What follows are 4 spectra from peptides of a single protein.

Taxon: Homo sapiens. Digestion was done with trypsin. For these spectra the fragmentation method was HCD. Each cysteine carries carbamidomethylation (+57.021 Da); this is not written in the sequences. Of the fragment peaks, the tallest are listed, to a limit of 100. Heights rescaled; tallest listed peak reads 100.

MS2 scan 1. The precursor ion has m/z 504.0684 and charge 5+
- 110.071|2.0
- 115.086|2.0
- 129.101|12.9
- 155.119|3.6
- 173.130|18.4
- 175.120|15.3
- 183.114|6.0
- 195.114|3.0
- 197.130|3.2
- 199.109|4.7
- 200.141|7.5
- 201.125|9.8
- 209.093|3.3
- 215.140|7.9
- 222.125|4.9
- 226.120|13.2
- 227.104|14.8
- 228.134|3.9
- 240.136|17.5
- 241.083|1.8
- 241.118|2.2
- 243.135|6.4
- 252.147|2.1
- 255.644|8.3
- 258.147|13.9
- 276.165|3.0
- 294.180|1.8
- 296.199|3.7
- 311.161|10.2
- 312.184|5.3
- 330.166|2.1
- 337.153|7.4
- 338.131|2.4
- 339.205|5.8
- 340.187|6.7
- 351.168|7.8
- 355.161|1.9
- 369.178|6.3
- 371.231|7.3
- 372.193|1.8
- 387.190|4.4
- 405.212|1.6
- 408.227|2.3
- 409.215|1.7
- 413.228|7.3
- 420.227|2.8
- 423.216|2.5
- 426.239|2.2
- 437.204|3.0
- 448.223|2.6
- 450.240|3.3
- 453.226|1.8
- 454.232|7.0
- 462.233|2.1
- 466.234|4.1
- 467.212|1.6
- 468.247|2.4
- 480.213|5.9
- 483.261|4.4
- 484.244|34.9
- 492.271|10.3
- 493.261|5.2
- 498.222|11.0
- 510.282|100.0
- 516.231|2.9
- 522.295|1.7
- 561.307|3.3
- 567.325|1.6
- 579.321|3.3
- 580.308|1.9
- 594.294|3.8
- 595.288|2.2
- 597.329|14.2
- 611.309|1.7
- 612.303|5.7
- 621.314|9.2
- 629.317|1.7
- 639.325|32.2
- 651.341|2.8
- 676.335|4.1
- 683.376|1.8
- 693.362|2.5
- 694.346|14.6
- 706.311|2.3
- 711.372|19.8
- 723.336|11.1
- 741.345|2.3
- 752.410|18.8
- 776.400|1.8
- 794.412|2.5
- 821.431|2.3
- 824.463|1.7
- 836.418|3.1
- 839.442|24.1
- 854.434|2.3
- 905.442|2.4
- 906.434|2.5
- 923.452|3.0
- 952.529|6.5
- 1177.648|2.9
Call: KEPEINIEEKEPQISIEPTHR
Confidence: secure
Next best: -
Assignments: 110.071 [imm. H]; 173.130 [internal IS-CO]; 175.120 [y1]; 183.114 [internal IS-H2O]; 199.109 [internal PT]; 200.141 [internal IN-CO]; 201.125 [internal IS]; 209.093 [internal EP-H2O]; 215.140 [internal EI-CO]; 226.120 [internal PQ]; 227.104 [internal EP]; 228.134 [internal IN]; 240.136 [b2-H2O]; 241.118 [b2-NH3]; 243.135 [internal EI]; 255.644 [y4++]; 258.147 [b2]; 311.161 [y5-H2O++]; 312.184 [y2]; 330.166 [internal SIE]; 337.153 [internal EPQ-H2O]; 339.205 [internal PQI]; 340.187 [internal PEI]; 355.161 [internal EPQ]; 369.178 [internal EEK-H2O]; 387.190 [internal EEK]; 413.228 [y3]; 420.227 [y7++]; 426.239 [internal PQIS]; 454.232 [internal PEIN]; 466.234 [b4-H2O]; 468.247 [b8-H2O++]; 483.261 [internal KEPQ]; 484.244 [b4]; 492.271 [y4-H2O]; 493.261 [y4-NH3]; 510.282 [y4]; 516.231 [internal EEKE]; 579.321 [b5-H2O]; 597.329 [b5]; 621.314 [y5-H2O]; 639.325 [y5]; 683.376 [a6]; 693.362 [b6-H2O]; 694.346 [b6-NH3]; 711.372 [b6]; 752.410 [y6]; 821.431 [y7-H2O]; 824.463 [b7]; 839.442 [y7]; 952.529 [y8]; 1177.648 [y10]

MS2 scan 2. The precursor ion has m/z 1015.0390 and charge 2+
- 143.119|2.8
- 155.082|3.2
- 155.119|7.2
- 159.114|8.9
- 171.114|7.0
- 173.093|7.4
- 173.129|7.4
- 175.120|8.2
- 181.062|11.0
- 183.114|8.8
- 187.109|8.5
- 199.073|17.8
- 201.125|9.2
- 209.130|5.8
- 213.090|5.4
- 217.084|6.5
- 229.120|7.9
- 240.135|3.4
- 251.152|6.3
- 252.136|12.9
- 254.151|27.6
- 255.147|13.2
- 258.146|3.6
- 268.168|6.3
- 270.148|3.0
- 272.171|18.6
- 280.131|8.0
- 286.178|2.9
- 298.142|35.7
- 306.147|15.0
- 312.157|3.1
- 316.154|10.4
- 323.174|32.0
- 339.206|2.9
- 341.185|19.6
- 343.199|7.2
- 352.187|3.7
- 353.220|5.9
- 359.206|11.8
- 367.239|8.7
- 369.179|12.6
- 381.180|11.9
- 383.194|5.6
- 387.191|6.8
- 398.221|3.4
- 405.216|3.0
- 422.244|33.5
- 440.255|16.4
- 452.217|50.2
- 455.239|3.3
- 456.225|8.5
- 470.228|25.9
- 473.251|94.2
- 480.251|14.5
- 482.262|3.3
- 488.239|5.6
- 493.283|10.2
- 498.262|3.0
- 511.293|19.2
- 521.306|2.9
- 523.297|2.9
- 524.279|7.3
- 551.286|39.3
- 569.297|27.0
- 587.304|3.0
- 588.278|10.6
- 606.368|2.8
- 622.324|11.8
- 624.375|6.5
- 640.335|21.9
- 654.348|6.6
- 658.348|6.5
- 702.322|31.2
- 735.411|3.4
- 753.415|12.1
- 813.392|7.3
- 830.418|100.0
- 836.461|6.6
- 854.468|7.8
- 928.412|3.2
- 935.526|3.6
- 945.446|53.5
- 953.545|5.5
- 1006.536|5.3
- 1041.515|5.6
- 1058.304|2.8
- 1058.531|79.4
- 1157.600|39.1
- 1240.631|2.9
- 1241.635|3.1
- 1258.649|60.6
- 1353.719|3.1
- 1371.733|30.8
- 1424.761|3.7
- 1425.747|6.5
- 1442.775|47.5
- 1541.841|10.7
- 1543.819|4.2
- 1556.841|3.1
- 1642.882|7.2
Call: ESVATVALTVLDKNDNSPR
Confidence: secure
Next best: -
Assignments: 143.119 [internal VA-CO]; 155.082 [internal AT-H2O]; 159.114 [internal SV-CO]; 171.114 [internal VA]; 173.093 [internal AT]; 173.129 [internal TV-CO]; 175.120 [y1]; 183.114 [internal TV-H2O]; 187.109 [internal SV]; 199.073 [b2-H2O]; 201.125 [internal TV]; 217.084 [b2]; 229.120 [internal LD]; 240.135 [internal SVA-H2O]; 255.147 [y2-NH3]; 258.146 [internal SVA]; 268.168 [internal ALT-H2O]; 272.171 [y2]; 286.178 [internal ALT]; 298.142 [b3-H2O]; 316.154 [b3]; 343.199 [internal ATVA]; 359.206 [y3]; 369.179 [b4-H2O]; 387.191 [b4]; 455.239 [y4-H2O]; 456.225 [y4-NH3]; 470.228 [b5-H2O]; 473.251 [y4]; 488.239 [b5]; 569.297 [b6-H2O]; 587.304 [b6]; 588.278 [y5]; 640.335 [b7-H2O]; 658.348 [b7]; 702.322 [y6]; 753.415 [b8-H2O]; 813.392 [y7-NH3]; 830.418 [y7]; 854.468 [b9-H2O]; 928.412 [y8-NH3]; 945.446 [y8]; 953.545 [b10-H2O]; 1006.536 [p-NH3++]; 1058.531 [y9]; 1157.600 [y10]; 1240.631 [y11-H2O]; 1241.635 [y11-H2O iso1]; 1258.649 [y11]; 1353.719 [y12-H2O]; 1371.733 [y12]; 1425.747 [y13-NH3]; 1442.775 [y13]; 1541.841 [y14]; 1556.841 [b15]; 1642.882 [y15]

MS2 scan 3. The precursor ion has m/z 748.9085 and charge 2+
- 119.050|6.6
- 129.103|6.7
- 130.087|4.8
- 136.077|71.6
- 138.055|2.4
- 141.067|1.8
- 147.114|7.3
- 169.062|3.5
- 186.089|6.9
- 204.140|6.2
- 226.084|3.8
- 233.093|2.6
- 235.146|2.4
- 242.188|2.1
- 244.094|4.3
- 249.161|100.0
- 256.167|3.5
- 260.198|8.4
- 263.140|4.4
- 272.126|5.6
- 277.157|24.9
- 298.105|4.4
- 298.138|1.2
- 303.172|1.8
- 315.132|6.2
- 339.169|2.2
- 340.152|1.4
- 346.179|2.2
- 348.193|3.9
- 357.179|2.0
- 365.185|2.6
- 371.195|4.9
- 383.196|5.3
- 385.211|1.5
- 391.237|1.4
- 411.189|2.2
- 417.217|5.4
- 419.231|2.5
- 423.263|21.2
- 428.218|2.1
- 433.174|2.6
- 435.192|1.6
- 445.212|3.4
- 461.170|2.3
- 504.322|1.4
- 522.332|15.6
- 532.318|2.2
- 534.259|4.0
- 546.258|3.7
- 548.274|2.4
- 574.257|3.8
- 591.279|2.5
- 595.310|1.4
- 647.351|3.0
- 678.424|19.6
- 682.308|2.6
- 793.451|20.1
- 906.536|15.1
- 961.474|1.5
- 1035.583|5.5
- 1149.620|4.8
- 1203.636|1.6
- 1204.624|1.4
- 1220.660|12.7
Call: YIANEIDGVVYLK
Confidence: secure
Next best: -
Assignments: 129.103 [y1-H2O]; 130.087 [y1-NH3]; 136.077 [imm. Y]; 147.114 [y1]; 186.089 [internal AN]; 226.084 [internal NE-H2O]; 235.146 [internal VY-CO]; 242.188 [y2-H2O]; 244.094 [internal NE]; 249.161 [a2]; 256.167 [internal GVV]; 260.198 [y2]; 263.140 [internal VY]; 272.126 [internal DGV]; 277.157 [b2]; 315.132 [internal ANE]; 339.169 [internal NEI-H2O]; 348.193 [b3]; 357.179 [internal NEI]; 371.195 [internal DGVV]; 385.211 [internal IDGV]; 419.231 [internal GVVY]; 423.263 [y3]; 428.218 [internal IANE]; 445.212 [b4-NH3]; 504.322 [y4-H2O]; 522.332 [y4]; 574.257 [b5-NH3]; 591.279 [b5]; 678.424 [y6]; 793.451 [y7]; 906.536 [y8]; 1035.583 [y9]; 1149.620 [y10]; 1203.636 [y11-NH3]; 1220.660 [y11]

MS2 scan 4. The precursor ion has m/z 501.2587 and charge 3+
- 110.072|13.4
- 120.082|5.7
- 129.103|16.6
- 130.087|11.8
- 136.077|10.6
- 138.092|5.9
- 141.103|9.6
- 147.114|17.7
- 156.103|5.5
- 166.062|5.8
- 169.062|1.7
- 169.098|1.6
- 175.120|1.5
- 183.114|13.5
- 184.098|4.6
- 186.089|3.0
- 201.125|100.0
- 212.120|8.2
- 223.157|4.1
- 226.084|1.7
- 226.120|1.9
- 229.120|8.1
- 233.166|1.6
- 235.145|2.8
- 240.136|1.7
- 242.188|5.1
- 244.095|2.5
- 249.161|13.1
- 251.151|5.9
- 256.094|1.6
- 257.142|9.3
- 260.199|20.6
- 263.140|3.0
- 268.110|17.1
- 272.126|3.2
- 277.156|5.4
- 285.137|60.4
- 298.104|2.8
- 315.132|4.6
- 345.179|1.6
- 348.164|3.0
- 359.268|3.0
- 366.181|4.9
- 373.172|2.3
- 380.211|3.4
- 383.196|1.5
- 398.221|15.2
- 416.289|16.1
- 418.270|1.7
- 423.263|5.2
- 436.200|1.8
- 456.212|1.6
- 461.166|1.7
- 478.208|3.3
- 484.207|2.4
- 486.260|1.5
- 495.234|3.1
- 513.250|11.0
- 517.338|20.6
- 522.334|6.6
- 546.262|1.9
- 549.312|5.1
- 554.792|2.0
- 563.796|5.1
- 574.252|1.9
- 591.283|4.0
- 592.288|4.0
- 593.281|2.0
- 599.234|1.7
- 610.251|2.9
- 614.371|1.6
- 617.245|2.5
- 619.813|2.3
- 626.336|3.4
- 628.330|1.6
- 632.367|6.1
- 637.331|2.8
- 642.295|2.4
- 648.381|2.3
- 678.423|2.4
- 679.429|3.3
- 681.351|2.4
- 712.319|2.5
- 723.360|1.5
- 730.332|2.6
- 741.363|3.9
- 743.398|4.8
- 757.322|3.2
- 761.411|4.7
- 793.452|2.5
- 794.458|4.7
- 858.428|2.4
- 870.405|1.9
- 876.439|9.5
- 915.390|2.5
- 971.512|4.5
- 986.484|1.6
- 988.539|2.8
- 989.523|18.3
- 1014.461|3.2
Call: DLFHLDEN(+0.98)TGVIK
Confidence: secure
Next best: -
Assignments: 110.072 [imm. H]; 120.082 [imm. F]; 129.103 [y1-H2O]; 130.087 [y1-NH3]; 147.114 [y1]; 201.125 [a2]; 223.157 [internal HL-CO]; 229.120 [b2]; 242.188 [y2-H2O]; 251.151 [internal HL]; 257.142 [internal FH-CO]; 260.199 [y2]; 285.137 [internal FH]; 359.268 [y3]; 366.181 [internal HLD]; 373.172 [internal N(+0.98)TGV]; 398.221 [internal LFH]; 416.289 [y4]; 486.260 [y9-H2O++]; 495.234 [b4-H2O]; 513.250 [b4]; 517.338 [y5]; 554.792 [y10-H2O++]; 563.796 [y10++]; 626.336 [b5]; 628.330 [y11-H2O++]; 632.367 [y6]; 637.331 [y11++]; 741.363 [b6]; 743.398 [y7-H2O]; 761.411 [y7]; 858.428 [y8-H2O]; 870.405 [b7]; 876.439 [y8]; 971.512 [y9-H2O]; 989.523 [y9]

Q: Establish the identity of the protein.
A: Protocadherin-20 (PCDH20, Q8N6Y1).

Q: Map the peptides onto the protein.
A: DLFHLDENTGVIK (369-381), YIANEIDGVVYLK (430-442), ESVATVALTVLDKNDNSPR (620-638), KEPEINIEEKEPQISIEPTHR (859-879).

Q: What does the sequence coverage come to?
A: 7% coverage, from 66 of 951 residues.